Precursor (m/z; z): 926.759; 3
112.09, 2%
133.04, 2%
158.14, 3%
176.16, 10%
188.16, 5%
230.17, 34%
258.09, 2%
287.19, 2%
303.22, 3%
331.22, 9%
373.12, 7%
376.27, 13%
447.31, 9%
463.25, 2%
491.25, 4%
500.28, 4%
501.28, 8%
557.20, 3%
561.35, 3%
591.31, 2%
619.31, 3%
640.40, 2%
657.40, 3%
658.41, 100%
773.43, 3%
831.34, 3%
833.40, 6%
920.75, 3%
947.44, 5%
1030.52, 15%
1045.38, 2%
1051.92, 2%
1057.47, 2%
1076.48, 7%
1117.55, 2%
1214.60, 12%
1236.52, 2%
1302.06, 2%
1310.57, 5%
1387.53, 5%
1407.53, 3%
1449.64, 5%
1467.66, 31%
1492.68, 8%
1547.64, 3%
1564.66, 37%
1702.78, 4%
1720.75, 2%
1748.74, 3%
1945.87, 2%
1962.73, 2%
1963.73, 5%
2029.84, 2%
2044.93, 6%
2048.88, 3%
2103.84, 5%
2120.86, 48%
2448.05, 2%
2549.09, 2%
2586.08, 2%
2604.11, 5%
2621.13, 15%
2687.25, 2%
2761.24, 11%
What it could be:
* [TMT6plex]-TC[Carbamidomethyl]QDVNEC[Carbamidomethyl]GRDPSPC[Carbamidomethyl]DPNAK[TMT6plex] - secure
PTMs: a TMT 6/10/11-plex tag on the N-terminus, carbamidomethylation on C2, carbamidomethylation on C8, carbamidomethylation on C15 and a TMT 6/10/11-plex tag on K20 | Formula: C105[13C]8H182N32[15N]2O41S3 | Cleavages seen: 17 of 19 | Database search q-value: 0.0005 | Neutral mass: 2777.255 Da
Peaks accounted for: 112.09 -> imm. R-NH3; 133.04 -> imm. C(cam); 230.17 -> cleaved tag; 258.09 -> internal-PC[Carbamidomethyl]; 303.22 -> a1; 331.22 -> b1; 373.12 -> internal-PC[Carbamidomethyl]D; 376.27 -> y1; 447.31 -> y2; 463.25 -> a2; 491.25 -> b2; 557.20 -> internal-PSPC[Carbamidomethyl]D; 561.35 -> y3; 591.31 -> a3; 619.31 -> b3; 640.40 -> y4-H2O; 658.41 -> y4; 773.43 -> y5; 833.40 -> b5; 920.75 -> p-H2O+++; 947.44 -> b6; 1030.52 -> y7; 1051.92 -> b16-H2O++; 1076.48 -> b7; 1117.55 -> y8; 1214.60 -> y9; 1236.52 -> b8; 1449.64 -> b10; 1547.64 -> b11-NH3; 1564.66 -> b11; 1702.78 -> y13; 1720.75 -> a13; 1748.74 -> b13; 1945.87 -> y15; 2044.93 -> y16; 2103.84 -> b16-NH3; 2120.86 -> b16; 2448.05 -> y19

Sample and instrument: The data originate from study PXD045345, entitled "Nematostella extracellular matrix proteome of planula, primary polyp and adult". The analysed material came from Nematostella vectensis. Conditions of this sample: material: decellularized mesoglea (extracellular matrix). For digestion, trypsin was used. Recorded on Q Exactive.